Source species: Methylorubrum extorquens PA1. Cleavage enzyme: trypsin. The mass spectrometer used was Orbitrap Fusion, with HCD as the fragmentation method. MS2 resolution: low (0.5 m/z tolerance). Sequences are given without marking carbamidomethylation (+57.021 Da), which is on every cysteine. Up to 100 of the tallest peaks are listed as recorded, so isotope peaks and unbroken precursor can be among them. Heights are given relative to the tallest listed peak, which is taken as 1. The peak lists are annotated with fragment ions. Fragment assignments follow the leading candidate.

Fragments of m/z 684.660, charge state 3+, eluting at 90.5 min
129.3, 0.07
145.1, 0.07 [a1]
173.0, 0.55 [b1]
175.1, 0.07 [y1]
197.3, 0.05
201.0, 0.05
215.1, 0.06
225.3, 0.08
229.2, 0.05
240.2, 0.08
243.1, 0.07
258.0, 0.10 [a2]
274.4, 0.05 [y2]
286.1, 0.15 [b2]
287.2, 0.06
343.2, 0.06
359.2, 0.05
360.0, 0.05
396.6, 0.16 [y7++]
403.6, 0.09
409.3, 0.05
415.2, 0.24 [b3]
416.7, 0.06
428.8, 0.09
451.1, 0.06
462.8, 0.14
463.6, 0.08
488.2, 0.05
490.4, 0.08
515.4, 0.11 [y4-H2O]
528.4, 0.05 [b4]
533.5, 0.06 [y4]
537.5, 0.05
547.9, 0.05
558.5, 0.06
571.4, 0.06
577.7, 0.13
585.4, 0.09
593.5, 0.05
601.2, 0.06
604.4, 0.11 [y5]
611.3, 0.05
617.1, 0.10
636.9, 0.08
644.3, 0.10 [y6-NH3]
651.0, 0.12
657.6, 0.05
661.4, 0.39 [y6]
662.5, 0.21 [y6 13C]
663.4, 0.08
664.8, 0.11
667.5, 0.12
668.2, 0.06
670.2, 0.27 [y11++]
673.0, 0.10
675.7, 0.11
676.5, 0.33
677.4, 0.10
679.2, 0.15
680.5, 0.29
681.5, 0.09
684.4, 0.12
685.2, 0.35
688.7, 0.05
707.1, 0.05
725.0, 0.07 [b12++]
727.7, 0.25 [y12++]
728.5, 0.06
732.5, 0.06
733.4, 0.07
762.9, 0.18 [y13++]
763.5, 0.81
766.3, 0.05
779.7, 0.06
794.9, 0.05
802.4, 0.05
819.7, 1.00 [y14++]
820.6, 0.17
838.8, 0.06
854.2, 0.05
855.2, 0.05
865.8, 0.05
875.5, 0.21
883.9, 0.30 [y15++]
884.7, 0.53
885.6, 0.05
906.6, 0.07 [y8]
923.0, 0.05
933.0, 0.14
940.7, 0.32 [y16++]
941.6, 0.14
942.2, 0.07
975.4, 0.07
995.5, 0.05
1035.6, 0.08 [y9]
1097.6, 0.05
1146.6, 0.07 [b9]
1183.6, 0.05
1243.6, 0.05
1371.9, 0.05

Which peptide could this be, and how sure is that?
(+43.01)-EIELADRFENMGAQMVR
Confidence: strong
Alternatives: -

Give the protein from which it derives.
Chaperonin GroEL (groEL, A0A1S1NYT7), residues 59 to 75 (not unique: other genes encoding it, 1).